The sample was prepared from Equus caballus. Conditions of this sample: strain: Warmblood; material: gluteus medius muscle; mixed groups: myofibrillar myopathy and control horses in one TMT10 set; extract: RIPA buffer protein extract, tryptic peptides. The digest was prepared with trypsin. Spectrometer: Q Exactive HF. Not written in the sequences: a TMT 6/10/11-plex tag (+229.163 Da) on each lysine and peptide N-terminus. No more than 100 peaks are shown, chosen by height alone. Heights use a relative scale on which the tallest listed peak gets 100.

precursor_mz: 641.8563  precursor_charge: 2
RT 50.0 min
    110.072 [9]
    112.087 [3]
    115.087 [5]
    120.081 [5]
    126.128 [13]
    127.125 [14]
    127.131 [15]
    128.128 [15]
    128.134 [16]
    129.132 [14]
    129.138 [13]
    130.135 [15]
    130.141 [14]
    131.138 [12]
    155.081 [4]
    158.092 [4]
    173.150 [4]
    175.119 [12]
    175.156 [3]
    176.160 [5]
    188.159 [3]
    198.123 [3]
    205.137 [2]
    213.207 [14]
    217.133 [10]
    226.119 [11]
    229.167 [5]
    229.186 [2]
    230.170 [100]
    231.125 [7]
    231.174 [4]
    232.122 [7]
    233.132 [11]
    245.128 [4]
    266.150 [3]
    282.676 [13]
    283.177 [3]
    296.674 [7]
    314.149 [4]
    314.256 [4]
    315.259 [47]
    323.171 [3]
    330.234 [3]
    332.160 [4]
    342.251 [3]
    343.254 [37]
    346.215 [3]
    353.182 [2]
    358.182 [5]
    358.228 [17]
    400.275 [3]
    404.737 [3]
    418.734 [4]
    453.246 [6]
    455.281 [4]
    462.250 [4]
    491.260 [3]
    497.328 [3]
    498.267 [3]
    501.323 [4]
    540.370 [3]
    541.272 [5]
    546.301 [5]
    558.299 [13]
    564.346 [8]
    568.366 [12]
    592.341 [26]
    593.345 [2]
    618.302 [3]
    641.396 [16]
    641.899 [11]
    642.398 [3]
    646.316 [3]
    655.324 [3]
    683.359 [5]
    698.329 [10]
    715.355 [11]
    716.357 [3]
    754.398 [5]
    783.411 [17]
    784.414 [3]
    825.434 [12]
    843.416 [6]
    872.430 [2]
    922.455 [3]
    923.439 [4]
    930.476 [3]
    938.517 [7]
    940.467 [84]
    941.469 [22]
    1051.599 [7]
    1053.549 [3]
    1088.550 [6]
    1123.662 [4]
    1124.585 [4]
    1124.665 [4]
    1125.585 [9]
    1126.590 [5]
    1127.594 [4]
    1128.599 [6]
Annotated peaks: 175.119 -> y1 | 618.302 -> y6 | 715.355 -> y7 | 358.182 -> y7++ | 843.416 -> y9 | 940.467 -> y10 | 343.254 -> b1 | 497.328 -> b3 | 568.366 -> b4 | 158.092 -> y1-NH3 | 698.329 -> y7-NH3 | 922.455 -> y10-H2O | 923.439 -> y10-NH3 | 315.259 -> a1 | 540.370 -> a4 | 226.119 -> internal PGA | 266.150 -> internal APP | 323.171 -> internal PGAP | 353.182 -> internal PPAS | 491.260 -> internal PGAPPA | 112.087 -> imm. R-NH3 | 230.170 -> tag ion | 126.128 -> tag reporter | 127.125 -> tag reporter | 127.131 -> tag reporter | 128.128 -> tag reporter | 128.134 -> tag reporter | 129.132 -> tag reporter | 129.138 -> tag reporter | 130.135 -> tag reporter | 130.141 -> tag reporter | 131.138 -> tag reporter | 231.174 -> tag ion 13C | 716.357 -> y7 13C | 941.469 -> y10 13C
Hits: {"IPGAPPASMGR": "secure"}
Modifications: only the fixed ones
Theoretical neutral mass: 1281.7066 Da
Precursor error: -6.7 ppm
Backbone bonds with an ion: 6 of 10
Precursor neutral mass: 1281.698 Da